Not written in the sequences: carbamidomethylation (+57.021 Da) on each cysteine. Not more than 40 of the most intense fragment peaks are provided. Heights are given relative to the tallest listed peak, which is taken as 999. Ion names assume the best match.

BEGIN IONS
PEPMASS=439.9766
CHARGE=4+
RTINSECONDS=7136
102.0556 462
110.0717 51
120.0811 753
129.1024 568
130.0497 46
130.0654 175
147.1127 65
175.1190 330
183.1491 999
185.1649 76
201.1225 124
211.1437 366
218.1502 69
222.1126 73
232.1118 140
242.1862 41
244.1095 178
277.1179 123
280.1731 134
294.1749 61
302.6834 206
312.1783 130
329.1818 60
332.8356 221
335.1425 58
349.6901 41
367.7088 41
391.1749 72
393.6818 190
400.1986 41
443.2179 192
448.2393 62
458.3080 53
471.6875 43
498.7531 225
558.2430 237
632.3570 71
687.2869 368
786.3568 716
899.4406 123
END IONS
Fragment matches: 175.12 is y1, 312.18 is y2, 443.22 is y3, 222.11 is y3^2, 558.24 is y4, 687.29 is y5, 786.36 is y6, 393.68 is y6^2, 899.44 is y7, 498.75 is y8^2, 332.84 is y8^3, 242.19 is b2, 632.36 is b5, 335.14 is y5-H2O^2, 183.15 is internal-PI-CO, 211.14 is internal-PI, 244.11 is internal-GW, 277.12 is internal-FE, 391.17 is internal-GWF, 102.06 is imm(E), 110.07 is imm(H), 120.08 is imm(F)
Sequence: LKGWFEPIVEDMHR
Probability: 99%
Modified residues: none; Formula: C81H121N21O21S; Intensity explained: 75%; Protein: Apolipoprotein E (Apoe, P08226); Protein positions: 271-284; Taxon: Mus musculus; Precursor neutral mass: 1755.877 Da

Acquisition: Source organism: Mus musculus. Recorded for this sample: material: cerebrospinal fluid; time: adult. The protease used was trypsin. Run on Q Exactive, fragmented with HCD.